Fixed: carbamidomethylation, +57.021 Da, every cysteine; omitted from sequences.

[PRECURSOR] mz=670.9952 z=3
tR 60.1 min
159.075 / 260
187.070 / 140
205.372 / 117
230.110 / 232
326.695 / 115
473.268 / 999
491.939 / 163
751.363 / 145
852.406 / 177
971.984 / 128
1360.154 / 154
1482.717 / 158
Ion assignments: 473.268: y4; 159.075: a2; 852.406: y7; 751.363: y6; 187.070: b2
What it could be:
#1 DASGLVTELLCTYDPQTK (prob. 0.60)

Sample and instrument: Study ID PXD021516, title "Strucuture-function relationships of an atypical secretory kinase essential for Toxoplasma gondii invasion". Sample species: Toxoplasma gondii GT1. Digestion was done with trypsin. Acquisition instrument: Q Exactive Plus.